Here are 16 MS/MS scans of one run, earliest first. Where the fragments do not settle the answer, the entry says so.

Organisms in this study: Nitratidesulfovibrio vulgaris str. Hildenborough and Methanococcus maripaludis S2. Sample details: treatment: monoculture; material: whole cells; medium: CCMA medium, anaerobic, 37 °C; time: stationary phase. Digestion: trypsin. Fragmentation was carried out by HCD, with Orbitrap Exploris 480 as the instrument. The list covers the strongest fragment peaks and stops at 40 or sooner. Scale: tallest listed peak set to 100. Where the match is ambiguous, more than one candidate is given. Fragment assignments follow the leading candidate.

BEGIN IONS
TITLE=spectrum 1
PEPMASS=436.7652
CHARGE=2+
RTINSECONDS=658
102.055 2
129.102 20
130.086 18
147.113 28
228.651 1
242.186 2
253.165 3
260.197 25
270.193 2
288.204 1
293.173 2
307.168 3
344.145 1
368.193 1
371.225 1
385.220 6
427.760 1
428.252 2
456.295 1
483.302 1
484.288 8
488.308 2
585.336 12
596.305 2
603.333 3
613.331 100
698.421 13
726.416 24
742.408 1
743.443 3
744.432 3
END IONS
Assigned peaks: y1 +K (147.113), y2 +I (260.197), y4 +VE (488.308), y5 +D (603.333), b2 +LR (270.193), b3 +D (385.220), b4 +V (484.288), b5 +E (613.331), b5++ (307.168), b6 +I (726.416), y1-H2O (129.102), y1-NH3 (130.086), y2-H2O (242.186), y3-H2O (371.225), y6-NH3 (742.408), b2-NH3 (253.165), b3-NH3 (368.193), b5-NH3 (596.305), a4 (456.295), a5 (585.336), a6 (698.421), p-H2O++ (427.760), p-NH3++ (428.252), int. DVE (344.145), immonium E (102.055)
Leading candidate: LRDVEIK
Confidence in the match: fair
Precursor neutral mass: 871.516 Da

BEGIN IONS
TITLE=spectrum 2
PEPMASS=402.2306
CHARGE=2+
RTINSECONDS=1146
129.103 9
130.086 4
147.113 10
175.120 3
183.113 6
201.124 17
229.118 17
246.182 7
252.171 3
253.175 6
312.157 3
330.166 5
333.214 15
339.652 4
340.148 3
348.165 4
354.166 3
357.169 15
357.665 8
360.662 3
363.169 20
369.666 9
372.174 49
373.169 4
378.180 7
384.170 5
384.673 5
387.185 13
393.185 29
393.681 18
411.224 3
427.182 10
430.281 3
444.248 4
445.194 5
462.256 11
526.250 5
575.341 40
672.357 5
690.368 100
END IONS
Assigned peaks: y1 +K (147.113), y2 +V (246.182), y3 +S (333.214), y4 +E (462.256), y5 +L (575.341), y6 +D (690.368), b2 +ID (229.118), y1-H2O (129.103), y1-NH3 (130.086), y4-H2O (444.248), y6-H2O (672.357), a2 (201.124), int. LES-H2O (312.157), int. LES (330.166), int. DLES (445.194)
Leading candidate: IDLESVK
Confidence in the match: firm
Protein: Aminotransferase (MMP1072, Q6LYB9) | Position in protein: 142-148 | Taxon: Methanococcus maripaludis | Precursor neutral mass: 802.447 Da | Stretches of unproven order: none

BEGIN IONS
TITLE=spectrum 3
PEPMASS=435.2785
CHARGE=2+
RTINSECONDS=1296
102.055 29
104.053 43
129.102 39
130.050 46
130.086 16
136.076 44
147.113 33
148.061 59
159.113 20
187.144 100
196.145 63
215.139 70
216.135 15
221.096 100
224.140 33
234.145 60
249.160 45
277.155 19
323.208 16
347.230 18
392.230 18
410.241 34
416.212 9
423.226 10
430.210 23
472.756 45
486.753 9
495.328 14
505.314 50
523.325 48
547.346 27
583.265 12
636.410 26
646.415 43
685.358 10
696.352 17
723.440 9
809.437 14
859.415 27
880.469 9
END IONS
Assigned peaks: y1 +K (147.113), y2 +S (234.145), y3 +L (347.230), b5 (523.325), b6 +L (636.410), b7 +S (723.440), y1-H2O (129.102), y1-NH3 (130.086), y2-H2O (216.135), b5-H2O (505.314), a5 (495.328), int. KSPP (410.241)
Leading candidate: IKSPPLSK
Confidence in the match: speculative
Precursor neutral mass: 868.542 Da

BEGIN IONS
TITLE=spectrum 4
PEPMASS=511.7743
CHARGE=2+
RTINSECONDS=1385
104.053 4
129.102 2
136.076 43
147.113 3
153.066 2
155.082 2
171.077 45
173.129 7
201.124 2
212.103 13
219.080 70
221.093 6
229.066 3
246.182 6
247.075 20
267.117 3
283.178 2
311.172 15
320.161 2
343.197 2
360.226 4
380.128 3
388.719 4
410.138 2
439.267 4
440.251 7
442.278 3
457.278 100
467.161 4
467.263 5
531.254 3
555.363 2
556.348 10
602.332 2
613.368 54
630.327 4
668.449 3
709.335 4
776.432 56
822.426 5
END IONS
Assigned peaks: -
Leading candidate: none found
Precursor neutral mass: 1021.534 Da
A peptide near this m/z would explain some peaks: DMYGVPNVK, charge 2, m/z 511.75; its peaks: y1 (147.113), y2 (246.182), b2 (247.075), y3 (360.226), b3 (410.138), y4 (457.278), b4 (467.161), y5 (556.348), y6 (613.368), y7 (776.432)

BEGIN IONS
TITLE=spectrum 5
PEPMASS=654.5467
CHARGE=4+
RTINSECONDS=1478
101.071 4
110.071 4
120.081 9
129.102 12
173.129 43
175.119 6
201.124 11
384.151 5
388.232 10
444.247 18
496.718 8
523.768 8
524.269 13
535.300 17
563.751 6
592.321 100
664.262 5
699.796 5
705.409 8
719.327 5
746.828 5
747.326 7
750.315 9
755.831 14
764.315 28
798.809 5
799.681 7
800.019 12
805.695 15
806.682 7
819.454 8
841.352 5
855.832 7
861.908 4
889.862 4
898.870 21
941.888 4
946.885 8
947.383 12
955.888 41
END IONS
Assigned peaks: -
Leading candidate: unassigned
Precursor neutral mass: 2614.158 Da

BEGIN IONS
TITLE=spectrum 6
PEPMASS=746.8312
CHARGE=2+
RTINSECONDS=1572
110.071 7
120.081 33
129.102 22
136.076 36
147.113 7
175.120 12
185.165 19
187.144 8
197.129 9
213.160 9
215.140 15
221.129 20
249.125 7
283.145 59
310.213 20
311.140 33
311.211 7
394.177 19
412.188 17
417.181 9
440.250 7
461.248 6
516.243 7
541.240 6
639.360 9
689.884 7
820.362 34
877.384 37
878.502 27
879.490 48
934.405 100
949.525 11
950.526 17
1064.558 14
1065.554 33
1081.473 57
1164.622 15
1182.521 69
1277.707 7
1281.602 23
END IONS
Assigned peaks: -
Leading candidate: not identified
Precursor neutral mass: 1491.648 Da

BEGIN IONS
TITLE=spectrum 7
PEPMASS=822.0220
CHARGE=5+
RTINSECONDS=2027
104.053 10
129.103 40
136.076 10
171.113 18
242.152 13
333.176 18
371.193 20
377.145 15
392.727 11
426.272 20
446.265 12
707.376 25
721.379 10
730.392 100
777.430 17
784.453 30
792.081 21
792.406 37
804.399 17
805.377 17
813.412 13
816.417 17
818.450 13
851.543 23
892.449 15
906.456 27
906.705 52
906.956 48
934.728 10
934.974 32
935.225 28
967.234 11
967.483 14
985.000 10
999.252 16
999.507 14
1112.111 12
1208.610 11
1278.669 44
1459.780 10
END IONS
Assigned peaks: -
Leading candidate: no reliable match
Precursor neutral mass: 4105.074 Da

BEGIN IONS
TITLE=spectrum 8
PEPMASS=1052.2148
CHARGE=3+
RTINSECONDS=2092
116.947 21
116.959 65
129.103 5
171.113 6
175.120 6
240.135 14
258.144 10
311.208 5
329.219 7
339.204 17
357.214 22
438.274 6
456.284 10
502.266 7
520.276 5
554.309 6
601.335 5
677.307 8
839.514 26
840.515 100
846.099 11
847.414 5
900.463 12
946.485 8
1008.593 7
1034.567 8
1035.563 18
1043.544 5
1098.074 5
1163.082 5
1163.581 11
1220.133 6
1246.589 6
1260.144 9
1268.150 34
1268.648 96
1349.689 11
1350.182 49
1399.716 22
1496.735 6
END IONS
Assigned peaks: -
Leading candidate: not identified
Precursor neutral mass: 3153.623 Da

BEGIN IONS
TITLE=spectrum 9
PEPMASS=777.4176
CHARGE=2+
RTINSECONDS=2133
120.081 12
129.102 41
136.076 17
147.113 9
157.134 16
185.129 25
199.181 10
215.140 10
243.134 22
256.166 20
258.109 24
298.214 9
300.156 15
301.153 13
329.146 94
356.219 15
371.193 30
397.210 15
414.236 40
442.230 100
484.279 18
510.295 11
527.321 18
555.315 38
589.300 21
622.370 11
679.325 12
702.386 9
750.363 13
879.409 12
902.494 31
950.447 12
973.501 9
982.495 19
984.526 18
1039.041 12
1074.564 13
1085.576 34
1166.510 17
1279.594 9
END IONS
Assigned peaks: -
Leading candidate: no peptide assigned
Precursor neutral mass: 1552.821 Da
A peptide near this m/z would explain some peaks: LAAIEEGKKIISEAEASAESSAK, charge 3, m/z 778.08; its peaks: y1 (147.113), b2 (185.129), b3 (256.166), y7 (679.325), y8 (750.363), y9 (879.409), y10 (950.447), y12 (1166.510), y13 (1279.594)

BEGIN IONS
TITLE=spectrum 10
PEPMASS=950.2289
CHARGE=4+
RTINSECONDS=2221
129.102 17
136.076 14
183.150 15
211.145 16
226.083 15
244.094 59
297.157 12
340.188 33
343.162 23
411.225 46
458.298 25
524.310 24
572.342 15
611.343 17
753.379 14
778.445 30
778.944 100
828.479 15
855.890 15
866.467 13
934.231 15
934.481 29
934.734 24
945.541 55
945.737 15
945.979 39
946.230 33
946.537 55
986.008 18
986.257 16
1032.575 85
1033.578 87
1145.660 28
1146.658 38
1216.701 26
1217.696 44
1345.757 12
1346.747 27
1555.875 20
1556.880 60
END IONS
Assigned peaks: -
Leading candidate: no confident match
Precursor neutral mass: 3796.886 Da

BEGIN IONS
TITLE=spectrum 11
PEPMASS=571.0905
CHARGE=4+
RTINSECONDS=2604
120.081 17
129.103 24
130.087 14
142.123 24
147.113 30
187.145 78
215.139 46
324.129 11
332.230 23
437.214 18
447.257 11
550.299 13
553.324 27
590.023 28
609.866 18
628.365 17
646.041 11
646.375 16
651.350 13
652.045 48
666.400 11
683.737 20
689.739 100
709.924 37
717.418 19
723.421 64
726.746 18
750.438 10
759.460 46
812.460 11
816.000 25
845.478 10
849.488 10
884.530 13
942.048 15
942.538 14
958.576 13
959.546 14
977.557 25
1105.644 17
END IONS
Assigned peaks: y1 +K (147.113), y11++ (609.866), y12++ +I (666.400), y1-H2O (129.103), y1-NH3 (130.087)
Leading candidate: GKTHGKLVEIEGIIVM[Oxidation]ATKIK
Confidence in the match: tentative
Next best: LTIADHLVSLLFIERLNGKK as its M+1 isotope - speculative
More than one peptide fits the precursor and some of the fragments.
Precursor neutral mass: 2280.333 Da

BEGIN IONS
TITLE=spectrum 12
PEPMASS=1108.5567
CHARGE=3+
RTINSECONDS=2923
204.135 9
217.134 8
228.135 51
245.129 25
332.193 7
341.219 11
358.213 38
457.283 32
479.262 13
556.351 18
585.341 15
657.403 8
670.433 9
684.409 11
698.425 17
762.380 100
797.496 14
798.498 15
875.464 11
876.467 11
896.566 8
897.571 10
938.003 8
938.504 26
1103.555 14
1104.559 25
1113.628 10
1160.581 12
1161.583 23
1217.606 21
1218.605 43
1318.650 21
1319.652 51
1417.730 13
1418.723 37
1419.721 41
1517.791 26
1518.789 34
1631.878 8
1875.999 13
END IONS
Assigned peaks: -
Leading candidate: unidentified
Precursor neutral mass: 3322.648 Da
A peptide near this m/z would explain some peaks: LNIPFIVVTGGPMLPGEFQGK, charge 2, m/z 1107.61; its peaks: y2 (204.135), b2 (228.135), y3 (332.193), b3 (341.219), y4 (479.262), b5 (585.341), b6 (698.425), y7 (762.380), b7 (797.496), y8 (875.464), b8 (896.566), y10 (1103.555), y11 (1160.581), y12 (1217.606), y13 (1318.650)

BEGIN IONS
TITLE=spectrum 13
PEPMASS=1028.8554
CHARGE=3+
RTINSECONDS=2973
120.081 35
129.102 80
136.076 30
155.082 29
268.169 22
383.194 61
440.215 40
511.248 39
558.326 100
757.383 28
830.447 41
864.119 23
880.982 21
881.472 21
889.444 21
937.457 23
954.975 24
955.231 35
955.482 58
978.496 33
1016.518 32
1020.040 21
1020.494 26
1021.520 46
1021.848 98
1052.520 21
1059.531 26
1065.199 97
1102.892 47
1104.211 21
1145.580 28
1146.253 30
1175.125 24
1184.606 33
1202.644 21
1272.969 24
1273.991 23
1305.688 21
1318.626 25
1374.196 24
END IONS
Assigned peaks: -
Leading candidate: unidentified
Precursor neutral mass: 3083.544 Da

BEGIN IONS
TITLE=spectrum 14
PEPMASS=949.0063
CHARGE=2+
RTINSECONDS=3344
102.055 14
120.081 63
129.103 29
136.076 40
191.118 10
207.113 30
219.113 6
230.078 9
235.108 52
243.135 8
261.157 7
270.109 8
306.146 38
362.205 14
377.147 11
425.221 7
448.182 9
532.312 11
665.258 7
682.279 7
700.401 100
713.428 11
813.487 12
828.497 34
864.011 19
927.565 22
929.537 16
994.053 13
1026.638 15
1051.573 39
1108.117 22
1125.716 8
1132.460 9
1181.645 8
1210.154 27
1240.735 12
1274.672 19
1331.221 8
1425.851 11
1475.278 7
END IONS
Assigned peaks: -
Leading candidate: no reliable match
Precursor neutral mass: 1895.998 Da
A peptide near this m/z would explain some peaks: YAAFNDYGTELEGFIDEMTSLGKDVVVKPAGLTGGK, charge 4, m/z 948.98; its peaks: b2 (235.108), y3 (261.157), b3 (306.146), y4 (362.205), y6 (532.312), b6 (682.279), y8 (700.401), y9 (828.497), y10 (927.565), y11 (1026.638), b10 (1132.460), y15 (1425.851)

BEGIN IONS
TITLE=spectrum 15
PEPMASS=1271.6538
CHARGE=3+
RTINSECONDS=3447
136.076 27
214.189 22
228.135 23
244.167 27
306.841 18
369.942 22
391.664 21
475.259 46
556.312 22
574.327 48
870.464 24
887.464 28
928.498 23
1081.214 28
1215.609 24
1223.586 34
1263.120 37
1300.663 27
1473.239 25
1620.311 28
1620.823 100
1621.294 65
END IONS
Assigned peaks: -
Leading candidate: no peptide assigned
Precursor neutral mass: 3811.940 Da

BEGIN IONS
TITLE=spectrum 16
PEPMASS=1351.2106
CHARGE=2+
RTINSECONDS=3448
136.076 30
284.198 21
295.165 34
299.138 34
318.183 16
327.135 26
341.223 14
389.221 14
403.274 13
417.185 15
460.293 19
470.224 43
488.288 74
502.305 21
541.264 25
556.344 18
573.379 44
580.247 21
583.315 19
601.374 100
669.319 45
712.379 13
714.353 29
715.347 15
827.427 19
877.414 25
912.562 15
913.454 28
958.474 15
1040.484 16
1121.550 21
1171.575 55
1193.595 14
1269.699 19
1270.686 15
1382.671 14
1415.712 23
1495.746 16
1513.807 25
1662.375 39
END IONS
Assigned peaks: -
Leading candidate: no confident match
Precursor neutral mass: 2700.407 Da